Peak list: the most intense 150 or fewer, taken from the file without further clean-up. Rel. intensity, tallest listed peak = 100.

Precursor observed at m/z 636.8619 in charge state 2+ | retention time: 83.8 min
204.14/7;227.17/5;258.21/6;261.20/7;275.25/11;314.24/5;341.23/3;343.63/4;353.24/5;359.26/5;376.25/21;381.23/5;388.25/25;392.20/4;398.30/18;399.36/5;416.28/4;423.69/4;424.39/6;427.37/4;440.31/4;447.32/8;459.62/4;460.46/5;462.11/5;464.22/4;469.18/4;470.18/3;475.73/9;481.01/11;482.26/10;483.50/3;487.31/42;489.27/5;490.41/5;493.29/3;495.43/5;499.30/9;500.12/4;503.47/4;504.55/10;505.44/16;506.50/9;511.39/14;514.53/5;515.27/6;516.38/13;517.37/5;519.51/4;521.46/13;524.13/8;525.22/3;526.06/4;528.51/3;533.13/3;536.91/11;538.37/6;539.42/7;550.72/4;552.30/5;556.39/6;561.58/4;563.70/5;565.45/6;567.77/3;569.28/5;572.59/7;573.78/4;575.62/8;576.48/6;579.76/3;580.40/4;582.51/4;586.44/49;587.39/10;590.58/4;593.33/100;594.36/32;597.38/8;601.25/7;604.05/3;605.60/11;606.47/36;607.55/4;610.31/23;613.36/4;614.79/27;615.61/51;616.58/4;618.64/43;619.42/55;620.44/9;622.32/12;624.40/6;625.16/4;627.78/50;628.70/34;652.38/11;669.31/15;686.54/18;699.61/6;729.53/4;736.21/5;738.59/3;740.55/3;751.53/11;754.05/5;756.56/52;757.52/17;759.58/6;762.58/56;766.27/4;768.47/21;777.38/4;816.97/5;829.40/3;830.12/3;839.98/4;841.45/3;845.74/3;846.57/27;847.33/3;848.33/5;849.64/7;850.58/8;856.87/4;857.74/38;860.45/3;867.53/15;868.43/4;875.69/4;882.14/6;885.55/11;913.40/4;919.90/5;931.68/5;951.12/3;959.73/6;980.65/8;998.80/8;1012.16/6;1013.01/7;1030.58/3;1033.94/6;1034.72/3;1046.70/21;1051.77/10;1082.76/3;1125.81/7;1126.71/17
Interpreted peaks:
y(8)	756.56
parent-18^2+	627.78
y(6)	586.44
y(5)	487.31
y(9)	857.74
y(4) or a(3)	388.25
b(7)-18	768.47
b(3)-18	398.30
b(11)	1126.71
y(8) isotope	757.52
b(6)-18	669.31
b(8)-18	867.53
y(3)	275.25
b(8)	885.55
y(6) isotope	587.39
b(10)-18	1051.77
b(4)-18	499.30
b(9)-18	980.65
b(9)	998.80
y(2)	204.14
b(5)-18	556.39
y(7)	699.61
a(4)	489.27
b(2)-18	227.17
b(3)	416.28
Hits: {"EDK(carb)TGLVVLAGK": "moderate, 75%", "(carb)-EDKTGLVVLAGK": "very low, 15%"}
Same sequence; the site is what is uncertain.
Source protein: Aconitate hydratase A (citB, P09339) | Residues: 775-786 | Species: Bacillus subtilis

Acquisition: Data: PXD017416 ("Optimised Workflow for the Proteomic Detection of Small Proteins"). The sample material stems from Bacillus subtilis subsp. subtilis str. 168. Sample conditions: strain: 168 trp+; material: cells; extract: Lys-C digest; method: LTQ Orbitrap Elite, CID. Fragmentation method: CID. Fragments were measured at unit resolution, so match them within 0.5 m/z.